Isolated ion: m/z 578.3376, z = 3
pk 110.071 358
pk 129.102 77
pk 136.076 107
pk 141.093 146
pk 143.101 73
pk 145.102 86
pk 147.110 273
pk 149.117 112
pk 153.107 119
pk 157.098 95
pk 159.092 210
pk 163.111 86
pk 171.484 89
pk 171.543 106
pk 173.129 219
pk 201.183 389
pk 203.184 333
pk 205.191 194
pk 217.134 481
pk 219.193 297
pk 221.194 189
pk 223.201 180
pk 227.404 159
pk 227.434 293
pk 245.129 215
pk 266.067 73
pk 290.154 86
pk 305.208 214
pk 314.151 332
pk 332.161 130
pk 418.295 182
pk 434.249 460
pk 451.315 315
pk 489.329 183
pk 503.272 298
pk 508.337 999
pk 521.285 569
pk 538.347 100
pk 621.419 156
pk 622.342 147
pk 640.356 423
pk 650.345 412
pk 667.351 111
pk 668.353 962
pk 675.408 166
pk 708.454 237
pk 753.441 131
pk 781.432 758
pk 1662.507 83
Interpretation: (itraq8)-ESFLPFSIGK(itraq8) (0.99)
Mods: an iTRAQ 8-plex tag on the N-terminus and an iTRAQ 8-plex tag on K10 | Elemental formula: C68[13C]14H129N17[15N]2O21 | Precursor error: -6.4 ppm | Matched intensity: 57% | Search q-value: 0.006
Assigned peaks: 451.315 y1, 508.337 y2, 621.419 y3, 708.454 y4, 434.249 b1, 521.285 b2, 668.353 b3, 781.432 b4, 503.272 b2-H2O, 650.345 b3-H2O, 640.356 a3, 753.441 a4, 217.134 internal PF-CO, 245.129 internal PF, 314.151 internal PFS-H2O, 332.161 internal PFS, 305.208 cleaved tag

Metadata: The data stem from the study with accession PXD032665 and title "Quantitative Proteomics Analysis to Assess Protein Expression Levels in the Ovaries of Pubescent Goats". Derived from Capra hircus. Sample details: strain: Anhui white goat; material: ovary; itraq mix: prepubertal and pubertal ovaries. The digesting enzyme was trypsin. Measurements were performed with Q Exactive HF as the instrument.